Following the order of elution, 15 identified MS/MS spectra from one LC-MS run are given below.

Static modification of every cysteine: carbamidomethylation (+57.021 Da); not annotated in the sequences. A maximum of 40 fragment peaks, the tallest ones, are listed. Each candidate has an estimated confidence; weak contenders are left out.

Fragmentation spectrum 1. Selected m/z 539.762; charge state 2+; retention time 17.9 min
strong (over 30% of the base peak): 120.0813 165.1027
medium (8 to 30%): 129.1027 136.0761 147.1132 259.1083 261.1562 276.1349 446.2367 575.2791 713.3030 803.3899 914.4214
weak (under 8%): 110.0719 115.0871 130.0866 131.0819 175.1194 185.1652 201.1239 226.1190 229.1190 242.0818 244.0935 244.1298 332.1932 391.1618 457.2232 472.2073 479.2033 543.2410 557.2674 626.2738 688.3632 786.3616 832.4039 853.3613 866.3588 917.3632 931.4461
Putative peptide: FQDIENANK
Assignment confidence: 99%
Peak annotations: immonium F (120.0813) | y1-H2O (129.1027) | y1-NH3 (130.0866) | y1 (147.1132) | int. DI-CO (201.1239) | int. DI (229.1190) | int. QD (244.0935) | y2-NH3 (244.1298) | b2-NH3 (259.1083) | y2 (261.1562) | b2 (276.1349) | y3 (332.1932) | b3 (391.1618) | y4 (446.2367) | y8-H2O++ (457.2232) | int. DIEN (472.2073) | y5-H2O (557.2674) | y5 (575.2791) | y6 (688.3632) | y7-NH3 (786.3616) | y7 (803.3899) | y8-NH3 (914.4214) | y8 (931.4461)

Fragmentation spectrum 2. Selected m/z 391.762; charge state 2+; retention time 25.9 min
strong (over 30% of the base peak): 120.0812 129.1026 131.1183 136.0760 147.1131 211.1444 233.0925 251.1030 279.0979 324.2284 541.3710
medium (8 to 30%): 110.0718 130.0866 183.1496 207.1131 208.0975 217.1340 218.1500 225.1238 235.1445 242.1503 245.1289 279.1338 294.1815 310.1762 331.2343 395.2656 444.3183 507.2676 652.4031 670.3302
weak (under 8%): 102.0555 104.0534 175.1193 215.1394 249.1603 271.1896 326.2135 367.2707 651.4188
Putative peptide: IQPLLAK
Assignment confidence: 99%
Peak annotations: y1-H2O (129.1026) | y1-NH3 (130.0866) | y1 (147.1131) | y2 (218.1500) | b2-NH3 (225.1238) | b2 (242.1503) | y5++ (271.1896) | int. PLL (324.2284) | y3 (331.2343) | int. PLLA (395.2656) | y4 (444.3183) | y5 (541.3710) | y6-NH3 (652.4031)

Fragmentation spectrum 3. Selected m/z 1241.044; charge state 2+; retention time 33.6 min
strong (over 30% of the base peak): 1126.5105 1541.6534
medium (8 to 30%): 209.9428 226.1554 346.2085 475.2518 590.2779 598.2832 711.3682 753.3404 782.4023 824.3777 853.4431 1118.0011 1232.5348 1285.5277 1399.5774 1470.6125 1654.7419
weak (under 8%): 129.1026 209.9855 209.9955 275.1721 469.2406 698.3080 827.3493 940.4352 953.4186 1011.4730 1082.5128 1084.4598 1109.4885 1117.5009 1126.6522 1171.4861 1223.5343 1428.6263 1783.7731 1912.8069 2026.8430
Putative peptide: NDPKNEEIAANNSMEAYDEAQK
Assignment confidence: 99%
Peak annotations: y1-H2O (129.1026) | int. PK (226.1554) | y2 (275.1721) | y3 (346.2085) | int. PKNE (469.2406) | y4 (475.2518) | y5 (590.2779) | int. PKNEE (598.2832) | b6 (698.3080) | int. PKNEEI (711.3682) | y6 (753.3404) | y7 (824.3777) | b7 (827.3493) | b8 (940.4352) | y8 (953.4186) | b9 (1011.4730) | b10 (1082.5128) | y9 (1084.4598) | y20-H2O++ (1117.5009) | y20-NH3++ (1118.0011) | y20++ (1126.5105) | y10 (1171.4861) | p-NH3++ (1232.5348) | y11 (1285.5277) | y12 (1399.5774) | y13 (1470.6125) | y14 (1541.6534) | y15 (1654.7419) | y16 (1783.7731) | y17 (1912.8069) | y18 (2026.8430)

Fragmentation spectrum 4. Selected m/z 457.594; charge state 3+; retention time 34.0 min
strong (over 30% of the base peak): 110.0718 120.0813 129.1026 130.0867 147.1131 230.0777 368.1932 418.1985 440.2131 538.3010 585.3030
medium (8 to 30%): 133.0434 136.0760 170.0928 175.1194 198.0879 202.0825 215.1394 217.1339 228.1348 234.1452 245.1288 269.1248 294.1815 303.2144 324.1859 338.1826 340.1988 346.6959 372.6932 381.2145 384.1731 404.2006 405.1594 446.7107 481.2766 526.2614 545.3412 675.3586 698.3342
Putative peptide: IQELNEVLEKR
Assignment confidence: 90%
Peak annotations: y1 (175.1194) | y2 (303.2144) | y4 (545.3412)

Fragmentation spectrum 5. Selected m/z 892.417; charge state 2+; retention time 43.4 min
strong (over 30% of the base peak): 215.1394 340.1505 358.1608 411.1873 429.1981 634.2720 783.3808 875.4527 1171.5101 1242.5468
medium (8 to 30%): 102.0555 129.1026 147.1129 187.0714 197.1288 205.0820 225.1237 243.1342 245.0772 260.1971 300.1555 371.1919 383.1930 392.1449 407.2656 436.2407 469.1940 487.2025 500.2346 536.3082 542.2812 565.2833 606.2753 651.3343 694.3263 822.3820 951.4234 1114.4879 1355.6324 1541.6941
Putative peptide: EIDALAGYEQEESTTK
Assignment confidence: 99%
Peak annotations: a1 (102.0555) | y1-H2O (129.1026) | y1 (147.1129) | int. DA (187.0714) | a2 (215.1394) | b2-H2O (225.1237) | b2 (243.1342) | int. IDA (300.1555) | b3-H2O (340.1505) | b3 (358.1608) | int. DALA (371.1919) | b4-H2O (411.1873) | b4 (429.1981) | y4 (436.2407) | b5 (542.2812) | y5 (565.2833) | y6 (694.3263) | y7 (822.3820) | y8 (951.4234) | y9 (1114.4879) | y10 (1171.5101) | y11 (1242.5468) | y12 (1355.6324) | y14 (1541.6941)

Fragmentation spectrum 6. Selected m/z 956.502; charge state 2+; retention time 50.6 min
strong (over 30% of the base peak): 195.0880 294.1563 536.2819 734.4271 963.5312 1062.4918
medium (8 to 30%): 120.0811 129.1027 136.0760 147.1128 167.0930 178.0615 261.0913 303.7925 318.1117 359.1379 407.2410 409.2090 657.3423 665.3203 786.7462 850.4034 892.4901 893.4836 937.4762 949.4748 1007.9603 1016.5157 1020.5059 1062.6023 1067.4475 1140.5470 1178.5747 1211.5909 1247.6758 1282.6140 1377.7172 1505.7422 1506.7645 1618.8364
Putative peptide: GHVIEEGQVAGTPMFLVK
Assignment confidence: 99%
Peak annotations: immonium F (120.0811) | y1-H2O (129.1027) | y1 (147.1128) | a2 (167.0930) | b2 (195.0880) | b3 (294.1563) | b4 (407.2410) | b5 (536.2819) | b6 (665.3203) | y6 (734.4271) | b8 (850.4034) | y8 (892.4901) | b9 (949.4748) | y9 (963.5312) | b10 (1020.5059) | y10 (1062.6023) | b12 (1178.5747) | y12 (1247.6758) | y14 (1505.7422) | y15 (1618.8364)

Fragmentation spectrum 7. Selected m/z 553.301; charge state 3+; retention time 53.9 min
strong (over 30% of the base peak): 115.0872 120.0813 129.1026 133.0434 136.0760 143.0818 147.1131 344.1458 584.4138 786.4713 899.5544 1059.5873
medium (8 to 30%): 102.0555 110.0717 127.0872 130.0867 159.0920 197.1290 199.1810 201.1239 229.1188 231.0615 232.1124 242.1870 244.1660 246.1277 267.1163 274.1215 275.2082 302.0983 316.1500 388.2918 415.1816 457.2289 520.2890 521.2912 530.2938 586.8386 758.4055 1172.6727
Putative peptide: AADDLLCLSDPVLKK
Assignment confidence: 99%
Peak annotations: a2 (115.0872) | y1-H2O (129.1026) | y1-NH3 (130.0867) | immonium C(cam) (133.0434) | b2 (143.0818) | y1 (147.1131) | int. PV (197.1290) | int. LS (201.1239) | int. DL (229.1188) | int. DD (231.0615) | int. LK (242.1870) | int. LC-CO (246.1277) | int. LC (274.1215) | y2 (275.2082) | int. ADD (302.0983) | int. LSD (316.1500) | int. DDL (344.1458) | y3 (388.2918) | int. ADDL (415.1816) | int. DDLL (457.2289) | y9-H2O++ (521.2912) | y9++ (530.2938) | y5 (584.4138) | y10++ (586.8386) | y13++ (758.4055) | y7 (786.4713) | y8 (899.5544) | y9 (1059.5873) | y10 (1172.6727)

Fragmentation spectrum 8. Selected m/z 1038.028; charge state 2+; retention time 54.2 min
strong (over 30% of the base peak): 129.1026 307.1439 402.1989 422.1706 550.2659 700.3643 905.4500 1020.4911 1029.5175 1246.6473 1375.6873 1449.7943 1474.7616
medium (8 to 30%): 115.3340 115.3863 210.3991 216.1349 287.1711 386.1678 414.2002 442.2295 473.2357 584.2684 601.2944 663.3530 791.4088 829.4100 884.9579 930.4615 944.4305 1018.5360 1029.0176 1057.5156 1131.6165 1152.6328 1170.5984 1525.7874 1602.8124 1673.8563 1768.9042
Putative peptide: SKADAQVEDLLNQLKDCK
Assignment confidence: 99%
Peak annotations: y1-H2O (129.1026) | b2 (216.1349) | b3 (287.1711) | y2 (307.1439) | int. ADAQ (386.1678) | b4 (402.1989) | int. DAQV (414.2002) | y3 (422.1706) | b5 (473.2357) | y4 (550.2659) | b6-NH3 (584.2684) | b6 (601.2944) | y5 (663.3530) | b7 (700.3643) | y6 (791.4088) | b8 (829.4100) | b16++ (884.9579) | y7 (905.4500) | y16++ (930.4615) | b9 (944.4305) | y8 (1018.5360) | p-H2O++ (1029.0176) | p-NH3++ (1029.5175) | b10 (1057.5156) | y9 (1131.6165) | b11 (1170.5984) | y10 (1246.6473) | y11 (1375.6873) | y12 (1474.7616) | b14 (1525.7874) | y13 (1602.8124) | y14 (1673.8563) | b16 (1768.9042)

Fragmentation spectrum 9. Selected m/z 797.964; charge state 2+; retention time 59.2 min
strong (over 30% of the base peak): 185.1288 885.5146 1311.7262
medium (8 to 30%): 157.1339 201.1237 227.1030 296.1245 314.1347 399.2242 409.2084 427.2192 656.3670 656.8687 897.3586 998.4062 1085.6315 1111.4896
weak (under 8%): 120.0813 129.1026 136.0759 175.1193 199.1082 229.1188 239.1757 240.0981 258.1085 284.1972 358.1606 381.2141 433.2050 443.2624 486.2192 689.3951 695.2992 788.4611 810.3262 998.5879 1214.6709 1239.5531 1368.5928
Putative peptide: ALVPESIPVNSVITR
Assignment confidence: 99%
Peak annotations: a2 (157.1339) | y1 (175.1193) | b2 (185.1288) | int. PE-CO (199.1082) | int. SI (201.1237) | int. PE (227.1030) | b3 (284.1972) | int. PES-H2O (296.1245) | int. PES (314.1347) | int. PESI (427.2192) | y8++ (443.2624) | y12++ (656.3670) | y12++ 13C (656.8687) | y6 (689.3951) | y7 (788.4611) | y8 (885.5146) | y9 (998.5879) | y10 (1085.6315) | y11 (1214.6709) | y12 (1311.7262)
Apparently also in the isolation window: DIEQLTSDFDEER (2+), giving b2 (229.1188) | b3 (358.1606) | y3 (433.2050) | b4 (486.2192) | y5 (695.2992) | y6 (810.3262) | y7 (897.3586) | y8 (998.4062) | y9 (1111.4896) | y10 (1239.5531) | y11 (1368.5928)

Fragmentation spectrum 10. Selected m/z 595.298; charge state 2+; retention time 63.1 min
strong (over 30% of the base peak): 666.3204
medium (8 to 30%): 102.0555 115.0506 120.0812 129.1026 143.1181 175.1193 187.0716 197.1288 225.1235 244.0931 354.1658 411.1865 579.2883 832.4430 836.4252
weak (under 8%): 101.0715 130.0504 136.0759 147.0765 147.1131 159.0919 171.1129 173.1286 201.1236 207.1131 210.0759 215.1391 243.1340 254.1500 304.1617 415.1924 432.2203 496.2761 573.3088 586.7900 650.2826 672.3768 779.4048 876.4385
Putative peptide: (pyro)-QLEGISFQER
Assignment confidence: 99%
Peak annotations: immonium Q (101.0715) | immonium E (102.0555) | immonium F (120.0812) | int. GI-CO (143.1181) | int. GI (171.1129) | int. IS-CO (173.1286) | y1 (175.1193) | int. EG (187.0716) | a2 (197.1288) | int. IS (201.1236) | b2-H2O (207.1131) | int. LE-CO (215.1391) | b2 (225.1235) | int. LE (243.1340) | y2 (304.1617) | b3 (354.1658) | b4 (411.1865) | y3-NH3 (415.1924) | y3 (432.2203) | y4 (579.2883) | y5 (666.3204) | y6 (779.4048) | y7 (836.4252)

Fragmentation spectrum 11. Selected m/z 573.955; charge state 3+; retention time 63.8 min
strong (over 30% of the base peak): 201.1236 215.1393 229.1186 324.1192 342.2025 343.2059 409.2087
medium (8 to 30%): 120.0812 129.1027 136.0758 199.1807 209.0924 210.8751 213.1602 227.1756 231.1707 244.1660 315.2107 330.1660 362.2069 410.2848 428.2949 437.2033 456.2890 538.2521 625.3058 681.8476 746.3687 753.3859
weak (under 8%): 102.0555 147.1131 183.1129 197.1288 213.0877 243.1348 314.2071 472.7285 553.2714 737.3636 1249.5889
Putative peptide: DLEIDEEISRFEPK
Assignment confidence: 90%
Peak annotations: immonium E (102.0555) | immonium F (120.0812) | y1-H2O (129.1027) | y1 (147.1131) | a2 (201.1236) | b2 (229.1186) | y2 (244.1660) | a3 (330.1660) | y10++ (625.3058) | y11++ (681.8476) | y12-H2O++ (737.3636) | y12++ (746.3687) | y10 (1249.5889)

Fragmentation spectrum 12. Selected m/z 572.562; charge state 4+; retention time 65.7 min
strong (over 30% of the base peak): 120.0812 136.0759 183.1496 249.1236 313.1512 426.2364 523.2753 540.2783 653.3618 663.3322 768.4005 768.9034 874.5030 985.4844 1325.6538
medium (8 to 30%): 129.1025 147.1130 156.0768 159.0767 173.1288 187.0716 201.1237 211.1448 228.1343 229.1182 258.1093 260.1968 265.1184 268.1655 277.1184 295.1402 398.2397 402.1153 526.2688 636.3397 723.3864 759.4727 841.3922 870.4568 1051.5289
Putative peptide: INPTNIVPIGPSVDFSLPHNR
Assignment confidence: 99%
Peak annotations: immonium F (120.0812) | int. SL-CO (173.1288) | int. PI-CO (183.1496) | int. SL (201.1237) | int. PI (211.1448) | b2 (228.1343) | int. PIG (268.1655) | int. NPT-H2O (295.1402) | int. NPT (313.1512) | a4 (398.2397) | b4 (426.2364) | y4 (523.2753) | b5 (540.2783) | b6-NH3 (636.3397) | b6 (653.3618) | y12++ (663.3322) | y6 (723.3864) | y14++ (768.4005) | y14++ 13C (768.9034) | y7 (870.4568) | y8 (985.4844) | y12 (1325.6538)

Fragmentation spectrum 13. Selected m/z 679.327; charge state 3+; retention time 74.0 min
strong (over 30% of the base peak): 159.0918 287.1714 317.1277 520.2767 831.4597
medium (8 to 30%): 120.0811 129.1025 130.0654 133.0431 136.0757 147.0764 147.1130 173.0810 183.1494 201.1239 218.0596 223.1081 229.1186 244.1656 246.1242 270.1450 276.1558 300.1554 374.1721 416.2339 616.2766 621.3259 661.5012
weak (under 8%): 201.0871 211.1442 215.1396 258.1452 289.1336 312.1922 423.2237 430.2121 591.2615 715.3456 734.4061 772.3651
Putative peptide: CGVIGEVGCSWPLTPFEK
Assignment confidence: 99%
Peak annotations: immonium F (120.0811) | y1-H2O (129.1025) | a1 (133.0431) | y1 (147.1130) | immonium W (159.0918) | int. PL-CO (183.1494) | int. EV-CO (201.1239) | int. PL (211.1442) | int. LT (215.1396) | b2 (218.0596) | int. EV (229.1186) | y2-H2O (258.1452) | y2 (276.1558) | a3 (289.1336) | int. IGE (300.1554) | int. PLT (312.1922) | b3 (317.1277) | int. PFE (374.1721) | y7++ (416.2339) | y3 (423.2237) | b4 (430.2121) | y4 (520.2767) | b6 (616.2766) | y5 (621.3259) | b7 (715.3456) | y6 (734.4061) | b8 (772.3651) | y7 (831.4597)

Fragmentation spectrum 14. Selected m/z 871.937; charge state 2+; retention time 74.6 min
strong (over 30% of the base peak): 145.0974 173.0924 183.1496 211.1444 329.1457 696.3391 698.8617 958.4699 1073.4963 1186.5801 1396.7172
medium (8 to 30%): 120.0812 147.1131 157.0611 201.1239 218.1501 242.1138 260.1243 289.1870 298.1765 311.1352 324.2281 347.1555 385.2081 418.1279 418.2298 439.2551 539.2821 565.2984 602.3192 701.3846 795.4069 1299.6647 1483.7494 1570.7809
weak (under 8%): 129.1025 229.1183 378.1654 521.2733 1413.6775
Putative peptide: TASSPLIDYVMFEAAK
Assignment confidence: 99%
Peak annotations: immonium F (120.0812) | y1-H2O (129.1025) | a2 (145.0974) | y1 (147.1131) | b2 (173.0924) | int. PL-CO (183.1496) | y2-NH3 (201.1239) | int. PL (211.1444) | y2 (218.1501) | int. ID (229.1183) | b3-H2O (242.1138) | b3 (260.1243) | y3 (289.1870) | int. SPL (298.1765) | int. PLI (324.2281) | b4-H2O (329.1457) | b4 (347.1555) | int. DYV (378.1654) | int. SSPL (385.2081) | y4 (418.2298) | int. PLID (439.2551) | b6-H2O (539.2821) | y5 (565.2984) | int. PLIDY (602.3192) | y6 (696.3391) | y12++ (698.8617) | int. PLIDYV (701.3846) | y7 (795.4069) | y8 (958.4699) | y9 (1073.4963) | y10 (1186.5801) | y11 (1299.6647) | y12 (1396.7172) | y13 (1483.7494) | y14 (1570.7809)

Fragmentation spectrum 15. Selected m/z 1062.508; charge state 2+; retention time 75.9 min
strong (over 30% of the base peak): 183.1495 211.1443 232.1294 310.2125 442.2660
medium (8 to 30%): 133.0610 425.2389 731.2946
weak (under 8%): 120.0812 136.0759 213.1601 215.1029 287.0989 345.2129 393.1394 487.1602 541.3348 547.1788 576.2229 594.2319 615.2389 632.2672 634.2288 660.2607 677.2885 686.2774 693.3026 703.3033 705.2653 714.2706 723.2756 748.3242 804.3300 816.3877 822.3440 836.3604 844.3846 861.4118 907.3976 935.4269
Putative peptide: GNDYNLAIESGCAFAVPIVN
Assignment confidence: 90%
Peak annotations: immonium F (120.0812) | y1 (133.0610) | immonium Y (136.0759) | int. PI-CO (183.1495) | int. PI (211.1443) | int. IV (213.1601) | y2-NH3 (215.1029) | y2 (232.1294) | b3 (287.0989) | int. VPI (310.2125) | y3 (345.2129) | int. NDY (393.1394) | y4-NH3 (425.2389) | y4 (442.2660) | y5 (541.3348) | b5-NH3 (547.1788) | b6-NH3 (660.2607) | b6 (677.2885) | b7-NH3 (731.2946) | b7 (748.3242) | b8-NH3 (844.3846) | b8 (861.4118)

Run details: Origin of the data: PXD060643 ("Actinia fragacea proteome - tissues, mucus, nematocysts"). Organism of origin: Actinia fragacea. Peptides were generated by digestion with trypsin. Setup: Q Exactive HF, HCD.